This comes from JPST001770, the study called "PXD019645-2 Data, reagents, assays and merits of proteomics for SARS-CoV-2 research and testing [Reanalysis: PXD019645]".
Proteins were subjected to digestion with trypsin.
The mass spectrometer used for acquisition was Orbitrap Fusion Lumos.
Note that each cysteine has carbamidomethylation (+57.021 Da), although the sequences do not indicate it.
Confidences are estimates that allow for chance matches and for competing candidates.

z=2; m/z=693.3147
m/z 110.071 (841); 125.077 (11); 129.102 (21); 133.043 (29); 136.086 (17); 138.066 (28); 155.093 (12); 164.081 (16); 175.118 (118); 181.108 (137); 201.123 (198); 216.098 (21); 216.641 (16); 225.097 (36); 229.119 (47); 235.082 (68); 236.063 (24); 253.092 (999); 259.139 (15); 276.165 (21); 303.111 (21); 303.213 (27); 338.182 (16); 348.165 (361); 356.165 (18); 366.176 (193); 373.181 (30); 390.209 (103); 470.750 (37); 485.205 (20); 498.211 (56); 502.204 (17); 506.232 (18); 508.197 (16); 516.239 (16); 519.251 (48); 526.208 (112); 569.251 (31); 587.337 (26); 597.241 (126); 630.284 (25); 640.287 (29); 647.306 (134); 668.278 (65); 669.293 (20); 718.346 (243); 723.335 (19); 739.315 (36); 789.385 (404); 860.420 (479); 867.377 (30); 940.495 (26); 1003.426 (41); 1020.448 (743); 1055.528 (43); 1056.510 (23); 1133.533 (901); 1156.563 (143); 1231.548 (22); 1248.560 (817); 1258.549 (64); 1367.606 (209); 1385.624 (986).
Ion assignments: 110.071 [Imm-H] | 133.043 [Imm-C(cam)] | 175.118 [y1] | 201.123 [internal-DL-CO] | 216.098 [internal-NT] | 225.097 [a2] | 229.119 [internal-DL] | 235.082 [b2-H2O] | 253.092 [b2] | 259.139 [y2-NH3] | 276.165 [y2] | 303.111 [internal-CAA] | 338.182 [a3] | 348.165 [b3-H2O] | 366.176 [b3] | 373.181 [y3-NH3] | 390.209 [y3] | 498.211 [a4] | 508.197 [b4-H2O] | 519.251 [y4] | 526.208 [b4] | 569.251 [a5] | 597.241 [b5] | 630.284 [y5-NH3] | 640.287 [a6] | 647.306 [y5] | 668.278 [b6] | 718.346 [y6] | 739.315 [b7] | 789.385 [y7] | 860.420 [y8] | 867.377 [b8] | 1003.426 [y9-NH3] | 1020.448 [y9] | 1133.533 [y10] | 1231.548 [y11-NH3] | 1248.560 [y11] | 1385.624 [parent]
Best hit: HDLCAAAQENTR (confident, 99%)
Chemical formula: C54H88N20O21S
Calculated mass: 1384.6154 Da
Backbone bonds with an ion: 11 of 11
Neutral mass: 1384.615 Da
Order not shown by the fragments: none